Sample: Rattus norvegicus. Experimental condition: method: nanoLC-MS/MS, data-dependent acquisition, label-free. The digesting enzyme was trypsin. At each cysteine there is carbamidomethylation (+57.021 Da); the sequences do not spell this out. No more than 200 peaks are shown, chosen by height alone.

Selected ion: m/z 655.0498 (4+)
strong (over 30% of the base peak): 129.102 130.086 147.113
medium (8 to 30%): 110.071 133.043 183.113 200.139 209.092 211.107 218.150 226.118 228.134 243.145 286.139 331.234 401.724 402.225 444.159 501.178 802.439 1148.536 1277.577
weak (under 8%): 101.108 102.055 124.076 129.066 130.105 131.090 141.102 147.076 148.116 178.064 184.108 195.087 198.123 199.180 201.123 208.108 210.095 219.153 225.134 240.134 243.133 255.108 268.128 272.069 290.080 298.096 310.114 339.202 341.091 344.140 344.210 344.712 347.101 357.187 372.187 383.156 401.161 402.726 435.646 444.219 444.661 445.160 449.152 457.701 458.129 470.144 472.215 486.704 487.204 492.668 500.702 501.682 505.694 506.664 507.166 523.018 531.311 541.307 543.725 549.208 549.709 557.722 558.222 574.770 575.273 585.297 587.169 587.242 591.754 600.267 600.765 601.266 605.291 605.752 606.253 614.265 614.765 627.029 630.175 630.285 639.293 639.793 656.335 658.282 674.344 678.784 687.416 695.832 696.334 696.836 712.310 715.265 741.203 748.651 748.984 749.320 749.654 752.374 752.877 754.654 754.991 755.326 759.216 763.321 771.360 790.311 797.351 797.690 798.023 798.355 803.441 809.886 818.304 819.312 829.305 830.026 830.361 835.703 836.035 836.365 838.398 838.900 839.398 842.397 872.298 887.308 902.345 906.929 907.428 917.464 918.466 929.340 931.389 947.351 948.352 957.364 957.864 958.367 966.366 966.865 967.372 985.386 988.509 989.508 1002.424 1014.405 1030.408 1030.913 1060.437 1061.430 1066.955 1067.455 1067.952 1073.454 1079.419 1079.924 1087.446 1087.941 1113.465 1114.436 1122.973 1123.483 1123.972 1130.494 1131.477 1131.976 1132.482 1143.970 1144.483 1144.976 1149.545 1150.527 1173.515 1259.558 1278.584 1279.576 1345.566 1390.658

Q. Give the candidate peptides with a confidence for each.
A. INKECCHGDLLECADDRAELAK - 99%

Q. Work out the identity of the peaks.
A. 101.108 = Imm-K; 102.055 = Imm-E; 110.071 = Imm-H; 129.102 = y1-H2O; 130.086 = y1-NH3; 130.105 = y1-H2O iso1; 131.090 = y1-NH3 iso1; 133.043 = Imm-C(cam); 147.113 = y1; 148.116 = y1 iso1; 195.087 = int HG; 200.139 = a2; 201.123 = y2-NH3; 211.107 = b2-NH3; 218.150 = y2; 219.153 = y2 iso1; 228.134 = b2; 243.133 = int LE; 243.145 = int NK; 272.069 = int EC-H2O; 286.139 = int GDL; 290.080 = int EC; 298.096 = int CH; 310.114 = int HGD; 331.234 = y3; 339.202 = b3-NH3; 344.210 = y6++; 344.712 = y6++ iso1; 347.101 = int CAD; 357.187 = int RAE; 372.187 = int NKE; 401.724 = y7++; 402.225 = y7++ iso1; 402.726 = y7++ iso2; 458.129 = int CCH; 470.144 = int CHGD; 472.215 = int DRAE; 531.311 = y5; 549.208 = b9-NH3++; 549.709 = b9-NH3++ iso1; 557.722 = b9++; 558.222 = b9++ iso1; 574.770 = y10++; 575.273 = y10++ iso1; 587.169 = int ECCH; 605.752 = b10-NH3++; 606.253 = b10-NH3++ iso1; 614.265 = b10++; 614.765 = b10++ iso1; 630.285 = y11-H2O++; 639.293 = y11++; 639.793 = y11++ iso1; 687.416 = y6; 695.832 = y12++; 696.334 = y12++ iso1; 696.836 = y12++ iso2; 752.374 = y13++; 752.877 = y13++ iso1; 754.654 = y19+++; 754.991 = y19+++ iso1; 755.326 = y19+++ iso2; 797.351 = y20+++; 797.690 = y20+++ iso1; 798.023 = y20+++ iso2; 798.355 = y20+++ iso3; 802.439 = y7; 803.441 = y7 iso1; 809.886 = y14++; 838.398 = y15++; 838.900 = y15++ iso1; 839.398 = y15++ iso2; 906.929 = y16++; 907.428 = y16++ iso1; 917.464 = y8; 918.466 = y8 iso1; 957.364 = b16-NH3++; 957.864 = b16-NH3++ iso1; 958.367 = b16-NH3++ iso2; 988.509 = y9; 989.508 = y9 iso1; 1066.955 = y18++; 1067.455 = y18++ iso1; 1067.952 = y18++ iso2; 1114.436 = b9; 1122.973 = y19-NH3++; 1123.483 = y19-NH3++ iso1; 1131.477 = y19++; 1131.976 = y19++ iso1; 1132.482 = y19++ iso2; 1143.970 = b19++; 1148.536 = y10; 1149.545 = y10 iso1; 1259.558 = y11-H2O; 1277.577 = y11; 1278.584 = y11 iso1; 1279.576 = y11 iso2; 1390.658 = y12

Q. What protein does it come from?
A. Albumin (Alb, P02770), residues 265 to 286.

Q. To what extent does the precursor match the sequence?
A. Compared with the calculated m/z (655.0505), the error amounts to -1.1 ppm.